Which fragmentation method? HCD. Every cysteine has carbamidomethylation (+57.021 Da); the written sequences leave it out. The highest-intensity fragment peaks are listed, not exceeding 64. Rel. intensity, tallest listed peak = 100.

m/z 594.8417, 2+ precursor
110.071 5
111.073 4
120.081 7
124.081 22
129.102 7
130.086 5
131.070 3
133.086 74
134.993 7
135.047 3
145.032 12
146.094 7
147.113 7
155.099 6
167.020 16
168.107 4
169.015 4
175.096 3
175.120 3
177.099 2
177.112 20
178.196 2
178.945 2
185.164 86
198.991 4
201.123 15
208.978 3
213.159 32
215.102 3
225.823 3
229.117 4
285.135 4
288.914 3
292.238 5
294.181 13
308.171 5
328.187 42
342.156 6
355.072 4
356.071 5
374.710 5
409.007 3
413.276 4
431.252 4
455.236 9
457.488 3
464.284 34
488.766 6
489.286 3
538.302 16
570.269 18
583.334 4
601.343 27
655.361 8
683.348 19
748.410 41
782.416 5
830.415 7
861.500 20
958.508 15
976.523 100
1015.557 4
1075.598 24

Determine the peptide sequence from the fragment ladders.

Taking the precursor at m/z 594.8417 with its charge of 2+, we get a neutral mass of 1187.669 Da.

From the C-terminus, the y series, with water plus one proton (19.018) as its origin:
y1 147.113: +128.095 = K
y2 294.181: +147.068 = F
y4 464.284: +170.103 = tentatively A + V, or G + L/I, order unknown
y5 601.343: +137.059 = H
y6 748.410: +147.067 = F
y7 861.500: +113.090 = L/I
y8 976.523: +115.023 = D
y9 1075.598: +99.075 = V
From the last y ion up to MH+: 113.08 = L/I

b ladder as read from the N-terminus, with a proton (1.007) as the base:
b2 213.159: +212.152 = tentatively L/I + V, order unknown
b3 328.187: +115.028 = D
b? 782.416: +454.229 = a gap of unknown composition
Delta (MH+ - H2O - last b): 388.25 = a gap of unknown composition

Given the precursor mass, the b ion at 782.416 and the y ion at 464.284 break bonds that are 57.02 apart: G
Given the precursor mass, the b ion at 782.416 and the y ion at 294.181 break bonds that are 113.09 apart: L/I

The peptide that matches is IVDIFHGLFK, with a calculated mass of 1187.670 Da. The steps do not tell L from I, so the letters chosen there are not shown by the ladders.

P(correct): 99%
Ions assigned: H immonium (110.071) | F immonium (120.081) | y1-H2O (129.102) | y1-NH3 (130.086) | y1 (147.113) | a2 (185.164) | internal DI-CO (201.123) | b2 (213.159) | internal VD (215.102) | internal DI (229.117) | internal FH (285.135) | y2 (294.181) | internal HGL (308.171) | b3 (328.187) | internal FHG (342.156) | y6²⁺ (374.710) | y7²⁺ (431.252) | internal IFHG (455.236) | y4 (464.284) | y8²⁺ (488.766) | y9²⁺ (538.302) | y5 (601.343) | y6 (748.410) | b7 (782.416) | y7 (861.500) | y8-H2O (958.508) | y8 (976.523) | y9 (1075.598)